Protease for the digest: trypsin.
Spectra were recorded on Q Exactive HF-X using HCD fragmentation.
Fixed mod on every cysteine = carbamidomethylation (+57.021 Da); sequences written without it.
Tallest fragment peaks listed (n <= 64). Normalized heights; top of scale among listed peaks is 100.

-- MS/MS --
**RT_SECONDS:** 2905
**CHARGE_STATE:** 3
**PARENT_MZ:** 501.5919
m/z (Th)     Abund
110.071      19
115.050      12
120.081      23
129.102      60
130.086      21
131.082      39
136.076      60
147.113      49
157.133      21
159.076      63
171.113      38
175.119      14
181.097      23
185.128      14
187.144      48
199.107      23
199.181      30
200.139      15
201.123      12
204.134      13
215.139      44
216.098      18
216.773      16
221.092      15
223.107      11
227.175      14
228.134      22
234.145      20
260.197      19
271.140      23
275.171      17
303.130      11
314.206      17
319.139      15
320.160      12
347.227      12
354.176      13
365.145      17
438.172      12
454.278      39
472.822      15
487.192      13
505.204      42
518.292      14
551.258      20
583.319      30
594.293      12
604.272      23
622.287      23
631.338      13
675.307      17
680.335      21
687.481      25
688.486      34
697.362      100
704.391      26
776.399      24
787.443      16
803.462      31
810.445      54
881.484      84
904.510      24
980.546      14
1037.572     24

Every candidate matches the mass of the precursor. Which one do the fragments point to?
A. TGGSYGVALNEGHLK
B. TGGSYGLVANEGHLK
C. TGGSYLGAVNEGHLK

A, that is, TGGSYGVALNEGHLK. Matched fragment ions of the b and y series: 13 for A, 11 for B and 10 for C.

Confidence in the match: secure, 99%
Peak labels: {"y1 +K": 147.113, "y2 +L": 260.197, "y4 +GH": 454.278, "y5 +E": 583.319, "y6 +N": 697.362, "y7 +L": 810.445, "y8 +A": 881.484, "y9 +V": 980.546, "y10 +G": 1037.572, "b2 +TG": 159.076, "b3 +G": 216.098, "b4 +S": 303.130, "b7 +YGV": 622.287, "y1-H2O": 129.102, "y1-NH3": 130.086, "y6-NH3": 680.335, "b6-H2O": 505.204, "b7-H2O": 604.272, "b8-H2O": 675.307, "a2": 131.082, "internal GG": 115.050, "internal AL-CO": 157.133, "internal VA": 171.113, "internal AL": 185.128, "internal LN-CO": 200.139, "internal YG": 221.092, "internal LN": 228.134, "internal YGV": 320.160, "internal GGSY": 365.145, "internal NEGH": 438.172, "imm. H": 110.071, "imm. Y": 136.076}